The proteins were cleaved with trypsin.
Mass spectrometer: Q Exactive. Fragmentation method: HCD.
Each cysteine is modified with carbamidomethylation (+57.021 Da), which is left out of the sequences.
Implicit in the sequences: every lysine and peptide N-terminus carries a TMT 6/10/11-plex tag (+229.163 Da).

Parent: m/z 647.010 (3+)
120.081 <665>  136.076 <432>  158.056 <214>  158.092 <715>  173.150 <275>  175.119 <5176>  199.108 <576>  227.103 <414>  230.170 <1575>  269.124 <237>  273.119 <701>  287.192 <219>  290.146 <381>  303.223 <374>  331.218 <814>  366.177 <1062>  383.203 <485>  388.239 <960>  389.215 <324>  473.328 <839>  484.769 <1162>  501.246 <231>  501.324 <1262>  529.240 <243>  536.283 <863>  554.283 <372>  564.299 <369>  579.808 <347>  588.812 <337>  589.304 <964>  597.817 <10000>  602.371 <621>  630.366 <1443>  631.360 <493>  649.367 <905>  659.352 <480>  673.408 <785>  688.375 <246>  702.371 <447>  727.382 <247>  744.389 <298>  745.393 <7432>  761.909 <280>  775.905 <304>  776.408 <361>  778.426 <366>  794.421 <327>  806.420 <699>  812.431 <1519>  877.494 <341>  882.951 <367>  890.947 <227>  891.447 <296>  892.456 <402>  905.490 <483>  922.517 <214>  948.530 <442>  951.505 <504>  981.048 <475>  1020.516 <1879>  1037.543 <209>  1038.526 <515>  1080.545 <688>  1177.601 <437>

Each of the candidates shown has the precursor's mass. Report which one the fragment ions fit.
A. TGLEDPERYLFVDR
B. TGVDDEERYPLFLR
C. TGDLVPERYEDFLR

The answer is TGLEDPERYLFVDR, option A. Ion types: b and y; matched: 17 for A, 5 for B and 5 for C.

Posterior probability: 0.99
Labelled peaks: 120.081 [immonium F], 136.076 [immonium Y], 158.092 [y1-NH3], 175.119 [y1], 199.108 [int PE-CO], 227.103 [int PE], 230.170 [intact tag], 273.119 [y2-NH3], 290.146 [y2], 303.223 [a1], 331.218 [b1], 383.203 [int PER], 388.239 [b2], 389.215 [y3], 473.328 [a3], 484.769 [y7²⁺], 501.324 [b3], 536.283 [y4], 564.299 [b8²⁺], 588.812 [y9-H2O²⁺], 589.304 [y9-NH3²⁺], 597.817 [y9²⁺], 602.371 [a4], 630.366 [b4], 631.360 [y5-H2O], 649.367 [y5], 659.352 [int PERYL], 702.371 [b10²⁺], 727.382 [b5-H2O], 745.393 [b5], 775.905 [b11²⁺], 776.408 [b11²⁺+i], 794.421 [y6-H2O], 806.420 [int PERYLF], 812.431 [y6], 882.951 [b13²⁺], 951.505 [y7-NH3], 1080.545 [y8-NH3], 1177.601 [y9-NH3]